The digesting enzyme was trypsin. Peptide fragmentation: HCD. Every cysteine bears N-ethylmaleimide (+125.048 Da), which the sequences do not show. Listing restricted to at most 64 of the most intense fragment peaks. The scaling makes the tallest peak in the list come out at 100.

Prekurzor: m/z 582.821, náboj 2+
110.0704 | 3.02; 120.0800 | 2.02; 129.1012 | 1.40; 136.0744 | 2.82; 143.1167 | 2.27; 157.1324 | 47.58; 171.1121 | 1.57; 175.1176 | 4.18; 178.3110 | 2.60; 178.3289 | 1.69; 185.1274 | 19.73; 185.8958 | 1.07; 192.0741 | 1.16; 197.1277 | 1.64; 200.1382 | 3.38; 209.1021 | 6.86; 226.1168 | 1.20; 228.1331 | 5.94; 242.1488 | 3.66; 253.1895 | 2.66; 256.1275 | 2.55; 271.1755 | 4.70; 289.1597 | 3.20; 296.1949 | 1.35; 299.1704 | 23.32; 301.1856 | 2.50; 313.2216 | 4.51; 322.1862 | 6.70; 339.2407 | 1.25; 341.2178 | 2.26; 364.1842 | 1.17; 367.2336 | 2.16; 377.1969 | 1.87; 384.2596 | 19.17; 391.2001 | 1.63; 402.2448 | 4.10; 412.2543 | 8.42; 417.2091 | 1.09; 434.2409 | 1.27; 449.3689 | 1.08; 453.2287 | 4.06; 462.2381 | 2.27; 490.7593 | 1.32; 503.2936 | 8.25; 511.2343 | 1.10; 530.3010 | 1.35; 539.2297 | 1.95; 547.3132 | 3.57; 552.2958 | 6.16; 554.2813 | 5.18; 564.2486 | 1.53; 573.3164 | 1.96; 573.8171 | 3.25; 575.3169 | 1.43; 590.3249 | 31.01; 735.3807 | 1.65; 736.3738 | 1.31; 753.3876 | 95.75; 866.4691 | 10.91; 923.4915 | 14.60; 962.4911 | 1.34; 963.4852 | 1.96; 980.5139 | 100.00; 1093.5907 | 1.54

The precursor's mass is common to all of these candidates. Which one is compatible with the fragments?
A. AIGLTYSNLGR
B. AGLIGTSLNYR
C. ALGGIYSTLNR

C, ALGGIYSTLNR.

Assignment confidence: 99%
Ions assigned:
980.5139	y9
753.3876	y6
157.1324	a2
590.3249	y5
299.1704	b4
185.1274	b2
384.2596	a5
923.4915	y8
866.4691	y7
412.2543	b5
503.2936	y4
228.1331	int. LN
271.1755	a4
175.1176	y1
402.2448	y3
242.1488	b3
200.1382	int. LN-CO
573.8171	prec-H2O(2+)
289.1597	y2
136.0744	immonium Y
143.1167	int. LG-CO
341.2178	int. LGGI
963.4852	y9-NH3
377.1969	y6(2+)
735.3807	y6-H2O
171.1121	int. LG
1093.5907	y10
575.3169	b6
490.7593	y9(2+)
364.1842	int. IYS